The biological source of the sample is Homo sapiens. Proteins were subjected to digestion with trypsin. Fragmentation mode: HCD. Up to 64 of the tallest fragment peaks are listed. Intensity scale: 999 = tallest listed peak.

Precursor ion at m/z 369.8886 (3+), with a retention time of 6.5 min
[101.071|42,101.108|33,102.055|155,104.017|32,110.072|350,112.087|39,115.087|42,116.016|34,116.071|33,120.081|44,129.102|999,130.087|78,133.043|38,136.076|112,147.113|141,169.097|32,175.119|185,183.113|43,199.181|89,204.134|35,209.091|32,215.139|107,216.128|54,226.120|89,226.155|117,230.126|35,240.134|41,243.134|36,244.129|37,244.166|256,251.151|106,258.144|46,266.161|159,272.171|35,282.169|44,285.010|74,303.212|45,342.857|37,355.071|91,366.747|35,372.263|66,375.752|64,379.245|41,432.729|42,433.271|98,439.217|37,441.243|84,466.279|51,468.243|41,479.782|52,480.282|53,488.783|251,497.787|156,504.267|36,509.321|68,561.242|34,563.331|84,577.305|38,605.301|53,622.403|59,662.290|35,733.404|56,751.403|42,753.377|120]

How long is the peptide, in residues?
9 residues long.

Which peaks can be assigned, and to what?
101.108 imm K | 102.055 imm E | 110.072 imm H | 129.102 y(1)-H2O | 130.087 y(1)-NH3 | 147.113 y(1) | 215.139 a(2) | 226.155 y(2)-H2O | 243.134 b(2) | 244.166 y(2) | 372.263 y(3) | 375.752 y(6)++ | 379.245 internal-KLH | 433.271 y(7)++ | 468.243 b(4)-H2O | 488.783 y(8)-H2O++ | 497.787 y(8)++ | 509.321 y(4) | 622.403 y(5)

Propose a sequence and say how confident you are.
LEDKLHKPK - firm, 99%

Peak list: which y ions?
y1, y2, y3, y4, y5, y6, y7 and y8.

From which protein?
Endothelial lipase (LIPG, Q9Y5X9), residues 31 to 39.